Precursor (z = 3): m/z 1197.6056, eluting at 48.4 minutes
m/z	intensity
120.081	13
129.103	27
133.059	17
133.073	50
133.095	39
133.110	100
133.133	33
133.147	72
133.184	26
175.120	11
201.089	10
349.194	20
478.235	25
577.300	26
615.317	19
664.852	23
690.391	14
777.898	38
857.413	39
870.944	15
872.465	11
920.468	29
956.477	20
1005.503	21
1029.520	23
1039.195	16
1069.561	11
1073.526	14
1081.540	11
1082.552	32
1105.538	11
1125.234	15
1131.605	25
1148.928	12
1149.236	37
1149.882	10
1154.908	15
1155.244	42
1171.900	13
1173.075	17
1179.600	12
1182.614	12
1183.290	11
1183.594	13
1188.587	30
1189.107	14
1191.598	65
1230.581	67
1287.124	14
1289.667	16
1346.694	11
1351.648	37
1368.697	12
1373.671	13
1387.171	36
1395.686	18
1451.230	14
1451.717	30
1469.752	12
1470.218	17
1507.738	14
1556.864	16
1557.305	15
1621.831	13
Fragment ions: y1-H2O 129.103; y3 349.194; y4 478.235; y5 577.300; b12(2+) 615.317; b13(2+) 664.852; y6 690.391; b15(2+) 777.898; b16(2+) 870.944; b17(2+) 920.468; b19(2+) 1029.520; b22(2+) 1173.075; p-H2O(3+) 1191.598; b23(2+) 1230.581; b24(2+) 1287.124; b25(2+) 1351.648; b26(2+) 1387.171; b27(2+) 1451.230; b28(2+) 1507.738; b29(2+) 1557.305; b30(2+) 1621.831
Proposed sequence: GSSGSTRPLRTEVPEWVSMSAEDIEAKIVEMAK (probable, 90%)
Modified residues: none
Mass error: +5.4 ppm
Share of listed intensity explained: 36%
Source protein: Small ribosomal subunit protein uS15 (rps15, Q6LWX5)
Position in protein: 10-42
Protein's organism: Methanococcus maripaludis
Residues the ladder does not order: G1-E12, P14-E15, S18-M19, S20-E22, M31-K33

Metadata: The study's record names Nitratidesulfovibrio vulgaris str. Hildenborough and Methanococcus maripaludis S2. Digestion protease: trypsin. Spectra were acquired by HCD fragmentation; the instrument was Orbitrap Exploris 480.